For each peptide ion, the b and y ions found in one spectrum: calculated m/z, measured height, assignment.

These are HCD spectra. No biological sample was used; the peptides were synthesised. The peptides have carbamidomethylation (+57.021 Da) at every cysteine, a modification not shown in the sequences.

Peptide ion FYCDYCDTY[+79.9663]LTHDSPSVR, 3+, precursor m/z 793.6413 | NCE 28
1034.892 10000 [y16^2]
954.877 7798 [y15^2]
815.832 7500 [y13^2]
897.364 7300 [y14^2]
735.817 4199 [y12^2]
545.304 3301 [y5]
311.139 3201 [b2]
678.303 3000 [y11^2]
797.390 2700 [y7]
898.438 2600 [y8]
458.272 2000 [y4]
660.331 1899 [y6]
175.119 1700 [y1]
471.170 1700 [b3]
627.779 1600 [y10^2]
586.197 1500 [b4]
1116.424 800 [y17^2]
449.723 600 [y8^2]
399.199 500 [y7^2]

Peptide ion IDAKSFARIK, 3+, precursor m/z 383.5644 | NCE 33
721.436 10000 [y6]
634.404 2600 [y5]
487.335 1400 [y4]
425.269 1100 [y7^2]
518.301 1100 [y9^2]
147.113 800 [y1]
849.531 800 [y7]
460.787 600 [y8^2]
229.118 400 [b2]
260.197 300 [y2]
361.221 300 [y6^2]
416.298 200 [y3]
258.145 100 [b5^2]

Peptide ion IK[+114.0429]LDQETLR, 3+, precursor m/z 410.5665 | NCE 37
389.251 10000 [y3]
175.119 7700 [y1]
288.203 4500 [y2]
518.293 4199 [y4]
356.229 2200 [b2]
646.352 1200 [y5]
761.379 1100 [y6]
469.313 900 [b3]
584.340 800 [b4]
874.463 600 [y7]

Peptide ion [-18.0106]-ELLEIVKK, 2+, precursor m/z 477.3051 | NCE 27
365.247 10000 [y6^2]
338.207 6201 [b3]
147.113 5801 [y1]
275.208 5698 [y2]
374.276 5698 [y3]
487.360 5400 [y4]
616.403 3999 [y5]
467.250 3501 [b4]
225.123 1100 [b2]
580.334 1100 [b5]
729.487 1100 [y6]
308.705 800 [y5^2]
421.789 500 [y7^2]
679.403 300 [b6]

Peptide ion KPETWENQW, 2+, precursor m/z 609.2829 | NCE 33
205.097 10000 [y1]
771.367 4935 [b6]
642.325 4535 [b5]
885.410 3066 [b7]
226.155 2799 [b2]
355.198 2533 [b3]
1013.469 2134 [b8]
456.245 2000 [b4]
333.156 1067 [y2]
443.209 1067 [b7^2]
507.238 667 [b8^2]
321.666 533 [b5^2]
386.187 533 [b6^2]

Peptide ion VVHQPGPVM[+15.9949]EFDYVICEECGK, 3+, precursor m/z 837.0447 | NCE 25
895.365 10000 [y7]
782.281 7402 [y6]
758.350 6099 [b13^2]
994.433 4600 [y8]
676.819 4199 [b12^2]
807.885 4199 [b14^2]
1272.524 2600 [y10]
1157.497 2300 [y9]
545.771 2000 [b10^2]
448.186 1801 [y7^2]
619.305 1600 [b11^2]
622.250 1400 [y5]
481.250 1200 [b9^2]
814.457 1200 [b8]
864.427 1100 [b15^2]
1023.436 1100 [y17^2]
1090.535 1100 [b10]
464.262 1000 [b4]
493.208 1000 [y4]
1352.630 1000 [b12]
364.165 900 [y3]
961.492 900 [b9]
204.134 800 [y2]
579.252 700 [y9^2]
618.336 700 [b6]
497.720 400 [y8^2]
1419.592 400 [y11]
1515.694 400 [b13]
147.113 300 [y1]
336.203 300 [b3]
391.644 300 [y6^2]
1237.603 300 [b11]
1614.762 300 [b14]
407.732 200 [b8^2]
944.442 200 [b16^2]

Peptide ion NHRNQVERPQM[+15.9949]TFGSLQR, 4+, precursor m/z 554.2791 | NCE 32
560.315 10000 [y5]
707.383 3301 [y6]
175.119 3000 [y1]
655.002 2300 [y16^3]
469.562 2000 [b11^3]
733.364 1801 [y12^2]
325.660 1400 [b5^2]
503.294 1400 [y4]
754.363 1400 [b12^2]
630.321 1300 [b10^2]
808.431 1300 [y7]
700.689 1100 [y17^3]
782.899 1100 [y13^2]
252.109 900 [b2]
303.178 900 [y2]
416.262 900 [y3]
703.839 900 [b11^2]
522.253 800 [b4]
420.550 700 [b10^3]
503.244 700 [b12^3]
375.194 600 [b6^2]
668.843 500 [y11^2]
261.630 400 [b4^2]
517.766 400 [b8^2]
280.661 300 [y5^2]
354.195 300 [y6^2]
602.969 300 [y15^3]
204.609 200 [b3^2]
252.150 200 [y4^2]
404.719 200 [y7^2]
408.210 200 [b3]
439.715 200 [b7^2]
208.634 100 [y3^2]

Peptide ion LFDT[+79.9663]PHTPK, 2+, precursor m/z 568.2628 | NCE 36
579.325 10000 [y5]
244.166 8799 [y2]
147.113 7900 [y1]
345.213 5801 [y3]
261.160 4500 [b2]
875.366 2200 [y7]
1022.434 2000 [y8]

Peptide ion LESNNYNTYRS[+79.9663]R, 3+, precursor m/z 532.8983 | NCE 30
677.780 10000 [y10^2]
243.134 9600 [b2]
742.302 3501 [y11^2]
175.119 1100 [y1]
634.264 900 [y9^2]
577.243 800 [y8^2]
330.166 700 [b3]
876.372 500 [y6]
762.329 400 [y5]
342.117 300 [y2]
661.282 300 [y4]
936.406 300 [b8]
1039.436 300 [y7]
498.218 200 [y3]

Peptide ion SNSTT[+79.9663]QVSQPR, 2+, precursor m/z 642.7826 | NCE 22
272.172 10000 [y2]
487.262 6001 [y4]
1013.394 3000 [b9]
400.230 2100 [y3]
586.331 2100 [y5]
798.303 2000 [b7]
542.245 1500 [y9^2]
1083.483 1400 [y9]
202.082 1200 [b2]
714.389 900 [y6]
895.403 800 [y7]
699.234 700 [b6]
885.335 500 [b8]